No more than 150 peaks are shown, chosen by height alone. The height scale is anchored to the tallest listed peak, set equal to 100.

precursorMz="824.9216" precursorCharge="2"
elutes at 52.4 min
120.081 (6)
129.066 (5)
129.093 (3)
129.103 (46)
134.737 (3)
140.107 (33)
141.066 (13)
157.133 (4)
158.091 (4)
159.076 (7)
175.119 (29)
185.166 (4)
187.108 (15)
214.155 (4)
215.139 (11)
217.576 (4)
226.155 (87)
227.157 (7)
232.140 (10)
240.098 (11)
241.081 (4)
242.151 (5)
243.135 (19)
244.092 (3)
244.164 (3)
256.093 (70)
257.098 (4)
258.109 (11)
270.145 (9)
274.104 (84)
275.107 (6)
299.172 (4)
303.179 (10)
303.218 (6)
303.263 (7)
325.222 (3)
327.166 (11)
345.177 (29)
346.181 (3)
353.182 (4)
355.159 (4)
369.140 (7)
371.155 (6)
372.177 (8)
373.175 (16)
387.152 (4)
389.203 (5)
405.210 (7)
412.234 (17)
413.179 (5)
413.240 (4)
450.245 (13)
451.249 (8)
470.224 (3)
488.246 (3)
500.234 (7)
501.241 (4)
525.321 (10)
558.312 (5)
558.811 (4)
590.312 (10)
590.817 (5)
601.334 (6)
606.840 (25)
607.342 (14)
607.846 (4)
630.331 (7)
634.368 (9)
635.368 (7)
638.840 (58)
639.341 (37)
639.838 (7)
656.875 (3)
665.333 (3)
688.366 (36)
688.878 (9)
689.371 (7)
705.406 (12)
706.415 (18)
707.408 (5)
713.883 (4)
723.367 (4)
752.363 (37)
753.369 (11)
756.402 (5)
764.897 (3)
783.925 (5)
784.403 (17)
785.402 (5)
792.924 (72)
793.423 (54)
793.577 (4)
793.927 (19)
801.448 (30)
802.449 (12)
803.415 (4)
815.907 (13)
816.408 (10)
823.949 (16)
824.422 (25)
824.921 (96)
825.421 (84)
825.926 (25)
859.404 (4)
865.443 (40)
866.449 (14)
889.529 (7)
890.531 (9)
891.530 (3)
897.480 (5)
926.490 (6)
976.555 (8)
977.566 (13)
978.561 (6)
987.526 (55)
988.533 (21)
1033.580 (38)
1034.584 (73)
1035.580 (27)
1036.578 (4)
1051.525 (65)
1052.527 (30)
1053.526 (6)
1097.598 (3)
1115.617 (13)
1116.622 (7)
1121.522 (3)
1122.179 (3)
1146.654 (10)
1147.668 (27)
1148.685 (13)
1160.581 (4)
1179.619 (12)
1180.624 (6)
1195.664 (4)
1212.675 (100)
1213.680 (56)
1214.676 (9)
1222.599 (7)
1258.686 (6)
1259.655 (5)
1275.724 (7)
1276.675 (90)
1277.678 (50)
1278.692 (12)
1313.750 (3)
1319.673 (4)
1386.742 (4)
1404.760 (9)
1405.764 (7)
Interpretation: GTDVPKWISIM[Oxidation]TER
Reliability: 99%
Modified residues: oxidation on M11 | Chemical formula: C72H117N19O23S | Theoretical neutral mass: 1647.8290 Da | Error: -0.2 ppm | Observed mass: 1647.829 Da | Stretches of unproven order: G1-T2, T12-E13
Identified fragments: y1 at 175.119 | y3 at 405.210 | y5 at 665.333 | y6 at 752.363 | y7 at 865.443 | y8 at 1051.525 | y9 at 1179.619 | y9^2 at 590.312 | y10 at 1276.675 | y10^2 at 638.840 | y11^2 at 688.366 | b2 at 159.076 | b3 at 274.104 | b4 at 373.175 | b5 at 470.224 | b7 at 784.403 | b8 at 897.480 | b10 at 1097.598 | y1-17 at 158.091 | y4-64 at 488.246 | y5-64 at 601.334 | y7-64 at 801.448 | y8-64 at 987.526 | y9-64 at 1115.617 | y9-64^2 at 558.312 | y10-64 at 1212.675 | y10-17 at 1259.655 | y10-64^2 at 606.840 | y10-17^2 at 630.331 | b2-18 at 141.066 | b3-18 at 256.093 | b4-18 at 355.159 | a4 at 345.177 | a7 at 756.402 | p-64^2 at 792.924 | p-18^2 at 815.907 | p^2 at 824.921 | int. VPK at 325.222 | int. PKW at 412.234 | int. PKWI at 525.321 | b3-18 iso1 at 257.098 | b3 iso1 at 275.107 | a4 iso1 at 346.181 | int. PKW iso1 at 413.240 | y9-64^2 iso1 at 558.811 | y9^2 iso1 at 590.817 | y10-64^2 iso1 at 607.342 | y10-64^2 iso2 at 607.846 | y10^2 iso1 at 639.341 | y10^2 iso2 at 639.838 | y6 iso1 at 753.369 | b7 iso1 at 785.402 | p-64^2 iso1 at 793.423 | p-64^2 iso2 at 793.927 | y7-64 iso1 at 802.449 | p-18^2 iso1 at 816.408 | p^2 iso1 at 825.421 | p^2 iso2 at 825.926 | y7 iso1 at 866.449 | y8-64 iso1 at 988.533 | y8 iso1 at 1052.527 | y8 iso2 at 1053.526 | y9-64 iso1 at 1116.622 | y9 iso1 at 1180.624 | y10-64 iso1 at 1213.680 | y10-64 iso2 at 1214.676 | y10 iso1 at 1277.678 | y10 iso2 at 1278.692

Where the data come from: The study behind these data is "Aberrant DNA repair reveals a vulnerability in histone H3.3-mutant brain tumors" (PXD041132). Source organism: Homo sapiens. The study asks how pediatric glioma histone H3.3 mutations (K27M, G34R, G34V) affect histone modifications alongside aberrant DNA repair. U2OS cells expressing SNAP-tagged wild-type or mutant H3.3 were extracted, and histone bands were profiled for post-translational modifications by label-free LC-MS/MS, with solvent blanks included. Conditions of this sample: strain: U2OS; material: cells (histone gel bands from total extract). Digestion was done with trypsin. Run on Q Exactive HF, fragmented with HCD.